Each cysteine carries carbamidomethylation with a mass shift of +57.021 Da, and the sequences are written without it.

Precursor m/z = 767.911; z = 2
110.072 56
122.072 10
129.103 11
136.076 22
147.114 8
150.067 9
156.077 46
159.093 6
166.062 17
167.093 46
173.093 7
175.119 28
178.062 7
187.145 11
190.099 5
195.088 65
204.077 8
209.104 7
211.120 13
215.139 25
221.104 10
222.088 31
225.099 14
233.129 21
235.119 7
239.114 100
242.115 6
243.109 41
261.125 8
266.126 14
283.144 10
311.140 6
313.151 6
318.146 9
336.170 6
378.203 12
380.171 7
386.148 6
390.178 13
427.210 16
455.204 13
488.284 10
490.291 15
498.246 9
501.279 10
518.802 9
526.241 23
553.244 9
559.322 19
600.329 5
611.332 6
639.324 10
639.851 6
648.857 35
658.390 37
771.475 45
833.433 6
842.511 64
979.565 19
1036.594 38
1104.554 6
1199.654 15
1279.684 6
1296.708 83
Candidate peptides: {"THPYGHAIVAGIE(me)R": "85%"}
Elemental formula: C69H107N21O19
Cleavages seen: 11 of 13
Observed mass: 1533.807 Da
Stretches of unproven order: T1-H2, I12-E13
Assigned peaks: imm(H) 110.072; imm(Y) 136.076; int(GH-28) 167.093; y1 175.119; int(GH) 195.088; int(HA) 209.104; a2 211.120; b2-18 221.104; int(PY-28) 233.129; int(HP) 235.119; b2 239.114; int(PY) 261.125; int(GHA) 266.126; int(PYG) 318.146; b3 336.170; int(HPYG) 455.204; y4 488.284; y9^2 490.291; y10^2 518.802; int(PYGHA) 526.241; y5 559.322; y11^2 600.329; int(PYGHAI) 639.324; y12-18^2 639.851; y12^2 648.857; y6 658.390; y7 771.475; y8 842.511; y9 979.565; y10 1036.594; b11 1104.554; y11 1199.654; y12-17 1279.684; y12 1296.708

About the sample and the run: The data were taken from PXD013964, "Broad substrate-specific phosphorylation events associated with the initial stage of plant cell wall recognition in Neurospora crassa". Source organism: Neurospora crassa. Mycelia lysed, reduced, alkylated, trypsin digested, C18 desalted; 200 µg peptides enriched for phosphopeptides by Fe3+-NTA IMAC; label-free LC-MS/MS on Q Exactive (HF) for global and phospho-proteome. The sample: strain: FGSC 2489; genotype: wild type; medium: Vogel's salts, pre-grown on 2% sucrose; treatment: cellobiose; dose: 0.5%; time: 2 minute. Digestion enzyme: trypsin.